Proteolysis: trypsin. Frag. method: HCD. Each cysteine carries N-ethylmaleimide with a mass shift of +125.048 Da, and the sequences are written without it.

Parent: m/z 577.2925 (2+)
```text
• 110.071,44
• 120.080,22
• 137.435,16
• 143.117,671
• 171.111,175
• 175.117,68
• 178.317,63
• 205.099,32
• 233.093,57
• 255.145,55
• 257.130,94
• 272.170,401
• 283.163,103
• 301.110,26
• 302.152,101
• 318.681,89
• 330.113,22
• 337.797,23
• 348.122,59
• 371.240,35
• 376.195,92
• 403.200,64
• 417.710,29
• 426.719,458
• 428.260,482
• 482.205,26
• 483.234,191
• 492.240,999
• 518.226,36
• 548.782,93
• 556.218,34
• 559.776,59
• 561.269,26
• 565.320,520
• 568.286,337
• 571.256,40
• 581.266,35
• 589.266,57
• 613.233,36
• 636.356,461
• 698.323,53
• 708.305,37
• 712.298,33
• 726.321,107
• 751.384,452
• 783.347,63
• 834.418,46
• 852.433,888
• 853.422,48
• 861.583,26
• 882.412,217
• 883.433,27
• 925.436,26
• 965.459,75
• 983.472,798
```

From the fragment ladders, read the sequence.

The neutral mass calculated from the precursor m/z 577.2925 and charge 2+ is 1152.570 Da.

y ions in order from the C-terminus, measured from water plus a proton (19.018):
y1 175.117: +156.099 = R
y2 272.170: +97.053 = P
y3 371.240: +99.070 = V
y4 428.260: +57.020 = G
y5 565.320: +137.060 = H
y6 636.356: +71.036 = A
y7 751.384: +115.028 = D
y8 852.433: +101.049 = T
y9 983.472: +131.039 = M
The whole peptide (MH+) lies 170.11 above the last y ion, matching a gap that fits A + V, or G + L/I (order open)

With a proton (1.007) as the starting point, the b ladder from the N-terminus reads:
b2 171.111: +170.104 = a gap that fits A + V, or G + L/I (order open)
b3 302.152: +131.041 = M
b4 403.200: +101.048 = T
b5 518.226: +115.026 = D
b6 589.266: +71.040 = A
b7 726.321: +137.055 = H
b8 783.347: +57.026 = G
b9 882.412: +99.065 = V
MH+ less water exceeds the last b ion by 253.16, corresponding to a gap that fits P + R (order open)

What the steps support is <170.104>MTDAHGVPR; they leave the rest open.

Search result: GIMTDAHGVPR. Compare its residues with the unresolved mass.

Gap 170.104 -> GI (170.106)
Its calculated mass is 1152.571 Da, and the precursor gives 1152.570.

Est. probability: 99%
Explained peaks:
175.117 → y1
272.170 → y2
371.240 → y3
428.260 → y4
565.320 → y5
283.163 → y5^2
636.356 → y6
318.681 → y6^2
751.384 → y7
376.195 → y7^2
852.433 → y8
426.719 → y8^2
983.472 → y9
492.240 → y9^2
548.782 → y10^2
171.111 → b2
302.152 → b3
403.200 → b4
518.226 → b5
589.266 → b6
726.321 → b7
783.347 → b8
882.412 → b9
255.145 → y2-NH3
834.418 → y8-H2O
417.710 → y8-H2O^2
965.459 → y9-H2O
483.234 → y9-H2O^2
571.256 → b6-H2O
708.305 → b7-H2O
143.117 → a2
561.269 → a6
698.323 → a7
568.286 → precursor-H2O^2
205.099 → internal MT-CO
233.093 → internal MT
330.113 → internal MTD-H2O
348.122 → internal MTD
110.071 → imm(H)